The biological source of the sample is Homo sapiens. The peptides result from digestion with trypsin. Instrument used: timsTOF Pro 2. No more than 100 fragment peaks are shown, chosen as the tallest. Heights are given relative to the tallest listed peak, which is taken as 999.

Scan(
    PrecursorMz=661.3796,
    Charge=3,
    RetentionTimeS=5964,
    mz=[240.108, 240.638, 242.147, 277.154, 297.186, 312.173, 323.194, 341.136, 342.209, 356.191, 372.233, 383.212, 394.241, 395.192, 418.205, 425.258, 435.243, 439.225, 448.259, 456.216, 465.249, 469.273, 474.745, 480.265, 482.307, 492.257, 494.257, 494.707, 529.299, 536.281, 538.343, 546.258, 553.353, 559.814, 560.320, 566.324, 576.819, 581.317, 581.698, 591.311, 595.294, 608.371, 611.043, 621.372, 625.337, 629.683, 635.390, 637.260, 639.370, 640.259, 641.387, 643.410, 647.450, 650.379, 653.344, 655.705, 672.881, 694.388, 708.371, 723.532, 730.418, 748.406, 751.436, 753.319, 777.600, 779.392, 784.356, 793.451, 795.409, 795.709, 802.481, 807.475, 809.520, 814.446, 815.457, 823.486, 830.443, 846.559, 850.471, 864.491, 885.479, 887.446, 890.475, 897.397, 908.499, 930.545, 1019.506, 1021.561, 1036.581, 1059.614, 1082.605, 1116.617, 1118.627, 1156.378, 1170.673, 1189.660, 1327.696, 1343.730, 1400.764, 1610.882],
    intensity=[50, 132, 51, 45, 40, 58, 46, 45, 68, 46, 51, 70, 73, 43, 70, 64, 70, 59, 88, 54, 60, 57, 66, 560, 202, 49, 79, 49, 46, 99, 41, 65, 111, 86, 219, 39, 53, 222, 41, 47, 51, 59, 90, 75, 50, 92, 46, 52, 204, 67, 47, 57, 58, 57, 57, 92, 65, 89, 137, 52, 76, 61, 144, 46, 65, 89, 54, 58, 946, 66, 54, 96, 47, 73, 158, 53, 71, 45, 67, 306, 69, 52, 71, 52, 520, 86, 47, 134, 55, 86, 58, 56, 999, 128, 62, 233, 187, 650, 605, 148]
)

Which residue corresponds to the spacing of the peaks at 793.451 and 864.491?
The gap equals 71.040 and corresponds to alanine (A), which has a residue mass of 71.037.

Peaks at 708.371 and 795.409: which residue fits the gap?
Taking the difference yields 87.038, in agreement with serine (S), residue mass 87.032.

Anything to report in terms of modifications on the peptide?
The answer is no.

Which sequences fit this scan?
VLAAGGLGPGAPLISLDPAHR
Assignment confidence: very strong

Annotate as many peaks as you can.
240.64: y4++ | 312.17: y2 | 383.21: y3 | 394.24: b5-H2O | 469.27: b6 | 480.27: y4 | 559.81: y10++ | 595.29: y5 | 621.37: b8-H2O | 639.37: b8 | 655.71: parent-NH3+++ | 708.37: y6 | 748.41: y15-H2O++ | 793.45: b10 | 795.41: y7 | 814.45: y17++ | 864.49: b11 | 885.48: y19++ | 890.48: y8-H2O | 908.50: y8 | 1021.56: y9 | 1118.63: y10 | 1189.66: y11 | 1343.73: y13 | 1400.76: y14 | 1610.88: y17-NH3

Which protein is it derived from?
V-set and immunoglobulin domain-containing protein 10-like (VSIG10L, Q86VR7), residues 232 to 252.

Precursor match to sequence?
Calculated m/z 661.3776 implies an error of +3.1 ppm.

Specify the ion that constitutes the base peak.
m/z 1118.627 is labelled y10, which refers to the last 10 residues (PLISLDPAHR), charge 1+.

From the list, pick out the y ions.
y2, y3, y4, y5, y6, y7, y8, y9, y10, y11, y13, y14, y17 and y19.